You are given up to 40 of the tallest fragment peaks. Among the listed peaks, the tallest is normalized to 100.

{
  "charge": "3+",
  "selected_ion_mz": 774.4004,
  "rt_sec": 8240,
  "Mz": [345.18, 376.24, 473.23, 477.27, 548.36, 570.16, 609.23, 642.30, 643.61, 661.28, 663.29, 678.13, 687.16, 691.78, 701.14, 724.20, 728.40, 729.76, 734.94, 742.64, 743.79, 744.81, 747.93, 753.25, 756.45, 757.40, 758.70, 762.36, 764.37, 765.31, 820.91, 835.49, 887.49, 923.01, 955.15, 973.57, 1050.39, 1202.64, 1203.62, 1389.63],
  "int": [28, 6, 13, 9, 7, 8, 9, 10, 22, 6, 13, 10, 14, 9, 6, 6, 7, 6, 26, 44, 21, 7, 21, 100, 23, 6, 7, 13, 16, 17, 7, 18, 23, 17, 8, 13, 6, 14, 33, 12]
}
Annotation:
y1 +K(+229.16)	376.24
y2 +T	477.27
y3 +A	548.36
y4 +D	663.29
y5 +T	764.37
y6 +A	835.49
b4	756.45
b10^2	687.16
b14^2	887.49
b15^2 +A	923.01
b11-18^2	734.94
b13-18^2	820.91
a4	728.40
b4 iso1	757.40
Plausible peptides:
1. (+229.16)-EFHITC(+57.02)GPDSLATDATK(+229.16) - very high
PTMs: a TMT 6/10/11-plex tag on the N-terminus, carbamidomethylation on C6 and a TMT 6/10/11-plex tag on K17
Chemical formula: C95[13C]8H163N23[15N]2O33S
Theoretical neutral mass: 2320.1775 Da
Precursor mass error: +0.8 ppm
Matched intensity: 30%
Bond coverage: 8 of 16
Protein: Presequence protease, mitochondrial (Pitrm1, A0A0G2K6D5)
Position in protein: 307-323

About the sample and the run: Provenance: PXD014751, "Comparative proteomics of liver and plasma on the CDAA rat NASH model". Organism(s): Rattus norvegicus. Sample conditions: strain: Han Wistar (RjHan:WI); time: 12 weeks on diet; diet: CDAA and CSAA animals mixed in one TMT plex. Proteolytic enzyme: trypsin. Acquired on Orbitrap Fusion Lumos with CID. MS2 resolution: low (0.5 m/z tolerance).